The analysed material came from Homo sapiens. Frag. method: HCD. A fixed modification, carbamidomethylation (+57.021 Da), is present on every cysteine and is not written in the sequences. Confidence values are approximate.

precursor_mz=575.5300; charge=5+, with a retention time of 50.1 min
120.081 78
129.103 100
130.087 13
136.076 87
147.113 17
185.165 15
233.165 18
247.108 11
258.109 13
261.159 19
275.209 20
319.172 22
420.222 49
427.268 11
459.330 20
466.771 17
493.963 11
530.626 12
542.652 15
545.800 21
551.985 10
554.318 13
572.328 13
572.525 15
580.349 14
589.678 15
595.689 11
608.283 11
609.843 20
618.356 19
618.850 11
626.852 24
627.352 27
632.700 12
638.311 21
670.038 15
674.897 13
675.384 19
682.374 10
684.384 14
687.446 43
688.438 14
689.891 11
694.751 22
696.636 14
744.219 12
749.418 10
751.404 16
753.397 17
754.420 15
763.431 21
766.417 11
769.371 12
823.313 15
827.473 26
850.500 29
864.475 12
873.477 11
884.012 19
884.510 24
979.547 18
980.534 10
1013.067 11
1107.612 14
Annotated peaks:
147.11	y1 +K
275.21	y2 +K
459.33	y4 +AI
687.45	y6 +LD
850.50	y7 +Y
979.55	y8 +E
1107.61	y9 +Q
684.38	y11^2 +FL
427.27	b4
827.47	b14^2
551.99	b14^3
884.01	b15^2 +L
589.68	b15^3
675.38	b17^3 +QE
129.10	y1-H2O
130.09	y1-NH3
864.48	y14-NH3^2
120.08	imm F
136.08	imm Y
884.51	b15^2 M+1
Possible identities:
1. KIANKLFGEKTYLFLQEYLDAIKK | fairly high
Formula: C137H217N31O36; Calculated mass: 2872.6103 Da; Mass error: +1.2 ppm; Explained intensity: 46%; Cleavages seen: 10 of 23; Protein match: Serpin B3 (SERPINB3, P29508); Location: 102-125; Neutral mass: 2872.614 Da